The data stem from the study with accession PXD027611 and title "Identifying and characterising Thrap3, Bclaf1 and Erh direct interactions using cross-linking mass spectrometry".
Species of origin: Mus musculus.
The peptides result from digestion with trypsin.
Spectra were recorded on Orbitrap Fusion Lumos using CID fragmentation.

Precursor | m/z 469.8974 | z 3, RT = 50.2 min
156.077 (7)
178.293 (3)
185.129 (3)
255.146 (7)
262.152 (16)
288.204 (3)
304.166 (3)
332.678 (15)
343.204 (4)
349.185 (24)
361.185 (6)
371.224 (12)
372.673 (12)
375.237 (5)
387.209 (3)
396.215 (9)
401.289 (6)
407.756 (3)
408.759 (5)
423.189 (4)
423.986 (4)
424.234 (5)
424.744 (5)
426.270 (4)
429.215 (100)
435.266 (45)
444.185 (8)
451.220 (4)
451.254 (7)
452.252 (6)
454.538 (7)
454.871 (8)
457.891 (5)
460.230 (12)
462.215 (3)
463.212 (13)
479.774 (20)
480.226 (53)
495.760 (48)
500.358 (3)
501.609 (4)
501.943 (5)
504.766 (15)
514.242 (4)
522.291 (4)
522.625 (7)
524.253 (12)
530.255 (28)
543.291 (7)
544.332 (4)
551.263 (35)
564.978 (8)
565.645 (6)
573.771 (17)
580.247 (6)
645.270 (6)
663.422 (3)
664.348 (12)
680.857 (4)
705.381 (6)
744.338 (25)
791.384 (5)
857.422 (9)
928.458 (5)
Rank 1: MQGQEAVLAMSSR
Match confidence: secure
Elemental formula: C56H98N18O20S2
Monoisotopic mass: 1406.6646 Da
Error: +4.1 ppm
Source protein: Splicing factor 3B subunit 3 (Sf3b3, Q921M3)
Position in protein: 706-718
Residues whose order the peaks leave open: M1-A6, S12-R13
Peak identities: y4 at 480.23, y5 at 551.26, b7 at 744.34, y3 at 349.19, y2 at 262.15, y6^2 at 332.68, y6 at 664.35, b8 at 857.42, b6 at 645.27, b9 at 928.46, y4-18 at 462.22